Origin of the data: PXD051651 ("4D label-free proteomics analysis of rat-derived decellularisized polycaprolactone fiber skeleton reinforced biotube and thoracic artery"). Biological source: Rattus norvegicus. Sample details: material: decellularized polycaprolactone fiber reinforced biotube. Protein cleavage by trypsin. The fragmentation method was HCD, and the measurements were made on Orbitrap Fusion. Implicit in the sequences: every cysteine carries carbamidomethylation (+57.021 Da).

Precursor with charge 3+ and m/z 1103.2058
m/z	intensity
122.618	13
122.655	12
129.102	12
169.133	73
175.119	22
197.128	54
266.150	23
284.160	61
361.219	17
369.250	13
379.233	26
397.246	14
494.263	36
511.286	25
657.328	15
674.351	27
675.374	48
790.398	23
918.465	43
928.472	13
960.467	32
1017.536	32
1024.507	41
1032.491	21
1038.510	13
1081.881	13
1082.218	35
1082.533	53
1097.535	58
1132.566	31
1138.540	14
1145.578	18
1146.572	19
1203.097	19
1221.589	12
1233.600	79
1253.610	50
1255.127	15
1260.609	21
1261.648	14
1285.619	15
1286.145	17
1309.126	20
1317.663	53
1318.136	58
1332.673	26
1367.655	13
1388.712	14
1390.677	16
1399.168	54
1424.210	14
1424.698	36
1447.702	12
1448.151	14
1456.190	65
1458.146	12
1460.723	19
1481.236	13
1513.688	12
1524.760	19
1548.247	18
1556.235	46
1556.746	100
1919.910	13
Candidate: PVSINYQTEIDKPSQM(ox)QVTDVQDNSISVR
Confidence in the match: 70%
Also possible: PVSINYQTEIDKP(ox)SQMQVTDVQDNSISVR - 25%
Same sequence; the site is what is uncertain.
Species: Rattus norvegicus
Neutral mass: 3306.596 Da
Annotated peaks (best match): 175.119 = y1+ | 361.219 = y3+ | 675.374 = y6+ | 790.398 = y7+ | 918.465 = y8+ | 1017.536 = y9+ | 1132.566 = y10+ | 1233.600 = y11+ | 1332.673 = y12+ | 1460.723 = y13+ | 1919.910 = y17+ | 960.467 = y17++ | 1024.507 = y18++ | 1203.097 = y21++ | 1253.610 = y22++ | 1399.168 = y24++ | 1456.190 = y25++ | 1556.235 = y27++ | 197.128 = b2+ | 284.160 = b3+ | 397.246 = b4+ | 511.286 = b5+ | 674.351 = b6+ | 1032.491 = b9+ | 1145.578 = b10+ | 1260.609 = b11+ | 1388.712 = b12+ | 1309.126 = y23-NH3++ | 1390.677 = y24-NH3++ | 1447.702 = y25-NH3++ | 266.150 = b3-H2O+ | 379.233 = b4-H2O+ | 494.263 = b5-NH3+ | 657.328 = b6-NH3+ | 169.133 = a2+ | 369.250 = a4+ | 1081.881 = prec-CH4SO+++ | 1097.535 = prec-NH3+++ | 1082.218 = prec-CH4SO+++ iso1 | 1146.572 = b10+ iso1 | 1556.746 = y27++ iso1